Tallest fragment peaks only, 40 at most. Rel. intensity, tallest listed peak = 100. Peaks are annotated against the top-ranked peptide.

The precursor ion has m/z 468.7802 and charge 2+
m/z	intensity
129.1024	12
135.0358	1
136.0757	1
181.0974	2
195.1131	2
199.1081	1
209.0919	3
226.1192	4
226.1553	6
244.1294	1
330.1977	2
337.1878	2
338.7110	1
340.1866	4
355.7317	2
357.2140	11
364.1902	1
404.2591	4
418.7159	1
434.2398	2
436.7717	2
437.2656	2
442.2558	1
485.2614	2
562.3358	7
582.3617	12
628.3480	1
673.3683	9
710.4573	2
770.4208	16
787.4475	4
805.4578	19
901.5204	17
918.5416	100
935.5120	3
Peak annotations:
357.2140 y3
582.3617 y5
710.4573 y6
355.7317 y6++
404.2591 y7++
805.4578 b7
340.1866 y3-NH3
209.0919 b2-H2O
337.1878 b3-H2O
434.2398 b4-H2O
562.3358 b5-H2O
330.1977 b6-H2O++
787.4475 b7-H2O
199.1081 a2
Rank 1: EPKPKPQL, probability 99%
Chemical formula: C43H73N11O12 | Monoisotopic mass: 935.5440 Da | Share of listed intensity explained: 29% | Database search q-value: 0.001 | Organism: Homo sapiens

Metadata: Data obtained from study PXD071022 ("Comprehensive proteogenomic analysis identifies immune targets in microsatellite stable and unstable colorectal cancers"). The sample was taken from Homo sapiens. Conditions of this sample: material: primary tumor tissue (colon); clinical group: colorectal signet ring cell carcinoma; extract: HLA class I peptides (W6/32 immunoprecipitation). The spectra come from peptides that were not subjected to protease digestion. The data come from Orbitrap Ascend.